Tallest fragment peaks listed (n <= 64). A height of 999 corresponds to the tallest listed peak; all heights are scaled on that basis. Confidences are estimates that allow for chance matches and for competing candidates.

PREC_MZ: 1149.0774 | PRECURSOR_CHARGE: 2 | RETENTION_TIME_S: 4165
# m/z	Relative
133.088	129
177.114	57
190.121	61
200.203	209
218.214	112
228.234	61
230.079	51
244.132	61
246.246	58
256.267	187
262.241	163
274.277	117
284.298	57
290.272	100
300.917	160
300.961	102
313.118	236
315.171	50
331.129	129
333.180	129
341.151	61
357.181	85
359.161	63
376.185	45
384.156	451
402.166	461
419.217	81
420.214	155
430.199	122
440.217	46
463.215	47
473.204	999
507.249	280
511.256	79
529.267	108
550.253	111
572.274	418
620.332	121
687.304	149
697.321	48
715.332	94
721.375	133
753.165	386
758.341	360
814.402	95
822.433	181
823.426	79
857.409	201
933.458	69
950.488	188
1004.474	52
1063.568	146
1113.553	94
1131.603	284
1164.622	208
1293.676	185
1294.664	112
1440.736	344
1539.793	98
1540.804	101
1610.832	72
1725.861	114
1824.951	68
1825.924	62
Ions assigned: 473.20 [b5], 402.17 [b4], 384.16 [b4-18], 572.27 [b6], 758.34 [b8], 1440.74 [y13], 507.25 [y5], 313.12 [b3-18], 1164.62 [y11], 857.41 [b9], 950.49 [y9], 1293.68 [y12], 822.43 [y8], 420.21 [y4], 687.30 [b7], 1063.57 [y10], 721.38 [y7], 333.18 [y3], 331.13 [b3], 620.33 [y6], 1725.86 [y16], 1540.80 [y14 M+1], 1539.79 [y14], 357.18 [internal AAVD], 1610.83 [y15], 933.46 [y9-17], 1824.95 [y17], 244.13 [internal ATA], 1004.47 [b10], 230.08 [b2], 315.17 [y3-18]
Best candidate: (carb)-DATAAVDAVFETIQTTLSSGEK (highly likely)
Molecular formula: C97H157N25O39
Mass error: +14.4 ppm
Matched intensity: 64%
Bond coverage: 18 of 21
Protein's organism: Carnobacterium maltaromaticum
Order taken from the database: D1-A2, G20-K22

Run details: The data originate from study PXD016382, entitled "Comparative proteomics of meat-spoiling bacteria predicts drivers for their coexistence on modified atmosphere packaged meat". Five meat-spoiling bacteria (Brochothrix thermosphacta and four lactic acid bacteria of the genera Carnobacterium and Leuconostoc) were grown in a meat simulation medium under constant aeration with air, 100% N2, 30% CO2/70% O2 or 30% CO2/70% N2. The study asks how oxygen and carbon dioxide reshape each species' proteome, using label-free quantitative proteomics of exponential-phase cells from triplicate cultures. The protease here was trypsin. Instrument: Q Exactive HF-X, HCD.